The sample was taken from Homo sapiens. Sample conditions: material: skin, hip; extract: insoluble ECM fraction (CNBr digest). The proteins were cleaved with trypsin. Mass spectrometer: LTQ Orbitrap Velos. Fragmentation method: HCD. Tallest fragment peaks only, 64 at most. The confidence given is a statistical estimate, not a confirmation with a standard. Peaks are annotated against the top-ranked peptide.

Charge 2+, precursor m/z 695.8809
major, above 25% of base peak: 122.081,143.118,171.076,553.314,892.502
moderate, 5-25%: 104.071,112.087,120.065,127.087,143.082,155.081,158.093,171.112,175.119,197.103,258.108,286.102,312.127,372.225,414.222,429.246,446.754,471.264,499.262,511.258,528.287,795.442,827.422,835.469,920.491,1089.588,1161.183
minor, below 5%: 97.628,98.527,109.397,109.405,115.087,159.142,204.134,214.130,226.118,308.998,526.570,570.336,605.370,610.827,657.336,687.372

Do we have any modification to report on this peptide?
No reportable modification.

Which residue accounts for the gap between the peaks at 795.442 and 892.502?
Gap 97.060: proline (P), residue mass 97.053.

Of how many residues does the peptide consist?
15 amino acid residues.

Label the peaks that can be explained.
ion	m/z
y(1) +R	175.119
y(5)	471.264
y(6) +G	528.287
y(9) +GPI	795.442
y(10) +P	892.502
y(10) 2+	446.754
y(12) 2+ +GR	553.314
y(13) 2+ +D	610.827
b(2) +GI	171.112
b(5) +DGR	499.262
b(10)	920.491
y(1)-NH3	158.093
y(6)-NH3	511.258
a(2)	143.118
p-NH3 2+	687.372
internal PG-CO	127.087
internal PG	155.081
internal GR	214.130
internal GPA	226.118
Imm-R-NH3	112.087

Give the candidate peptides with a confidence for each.
* GIDGRPGPIGPAGAR, 99%